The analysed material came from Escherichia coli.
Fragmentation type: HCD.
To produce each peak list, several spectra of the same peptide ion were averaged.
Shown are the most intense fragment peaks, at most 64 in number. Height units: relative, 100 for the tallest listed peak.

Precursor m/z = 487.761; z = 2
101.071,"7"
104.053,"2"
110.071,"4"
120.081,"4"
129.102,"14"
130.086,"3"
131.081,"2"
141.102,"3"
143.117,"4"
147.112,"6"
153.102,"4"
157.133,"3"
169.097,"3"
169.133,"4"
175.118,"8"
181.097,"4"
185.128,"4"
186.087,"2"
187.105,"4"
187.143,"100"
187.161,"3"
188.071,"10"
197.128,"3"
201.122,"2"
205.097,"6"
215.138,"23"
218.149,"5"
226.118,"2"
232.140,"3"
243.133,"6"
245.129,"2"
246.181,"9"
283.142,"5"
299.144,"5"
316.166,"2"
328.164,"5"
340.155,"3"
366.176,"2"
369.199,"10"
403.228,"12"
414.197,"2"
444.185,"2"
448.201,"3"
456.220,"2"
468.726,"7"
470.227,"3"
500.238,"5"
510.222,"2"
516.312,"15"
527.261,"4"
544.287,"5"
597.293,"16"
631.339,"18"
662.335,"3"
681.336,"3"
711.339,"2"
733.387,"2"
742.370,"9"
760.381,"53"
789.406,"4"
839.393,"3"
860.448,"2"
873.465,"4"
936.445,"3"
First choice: TLEDLGQAK, 0.99
PTMs: none | Molecular formula: C41H71N11O16 | Monoisotopic mass: 973.5080 Da | Backbone bonds with an ion: 7 of 8 | Order not fixed by the main ion series: G6-Q7
Annotation: imm Q (101.071), y1-H2O (129.102), y1-NH3 (130.086), y1 (147.112), GQ internal (186.087), a2 (187.143), b2-H2O (197.128), y2-NH3 (201.122), b2 (215.138), y2 (218.149), LE internal (243.133), y4 (403.228), DLGQ internal (414.197), y5 (516.312), y6 (631.339), y7-H2O (742.370), y7 (760.381), y8 (873.465)